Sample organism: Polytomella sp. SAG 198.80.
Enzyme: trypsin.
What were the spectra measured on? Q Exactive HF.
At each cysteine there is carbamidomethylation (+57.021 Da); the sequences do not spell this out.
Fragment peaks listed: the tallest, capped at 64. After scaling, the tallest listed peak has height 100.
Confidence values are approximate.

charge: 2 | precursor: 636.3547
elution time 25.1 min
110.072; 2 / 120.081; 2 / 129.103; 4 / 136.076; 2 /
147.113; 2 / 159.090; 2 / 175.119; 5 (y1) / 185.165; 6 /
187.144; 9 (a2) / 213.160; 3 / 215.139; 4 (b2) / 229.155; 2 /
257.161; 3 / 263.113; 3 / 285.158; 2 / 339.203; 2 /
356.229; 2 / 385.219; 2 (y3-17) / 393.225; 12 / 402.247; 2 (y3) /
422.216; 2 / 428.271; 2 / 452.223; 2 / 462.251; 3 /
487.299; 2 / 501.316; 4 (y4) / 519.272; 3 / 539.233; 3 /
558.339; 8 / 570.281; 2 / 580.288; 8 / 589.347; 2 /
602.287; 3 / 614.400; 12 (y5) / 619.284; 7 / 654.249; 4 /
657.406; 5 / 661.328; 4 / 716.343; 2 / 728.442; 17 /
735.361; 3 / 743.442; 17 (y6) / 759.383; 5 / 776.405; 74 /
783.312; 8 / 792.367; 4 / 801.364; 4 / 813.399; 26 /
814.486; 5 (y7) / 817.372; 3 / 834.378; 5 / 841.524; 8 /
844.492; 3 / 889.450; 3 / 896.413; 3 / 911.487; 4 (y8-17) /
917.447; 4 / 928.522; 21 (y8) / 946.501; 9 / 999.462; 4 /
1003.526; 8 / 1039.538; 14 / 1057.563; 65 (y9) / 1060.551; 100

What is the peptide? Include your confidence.
TIENAEIVNLR - 99%
Probably mixed in: AGGHVSKEDALLAVAVVNR/3 at m/z 636.02, with 422.216 is b5; 487.299 is y4; 558.339 is y5; 657.406 is y6; 728.442 is y7; 841.524 is y8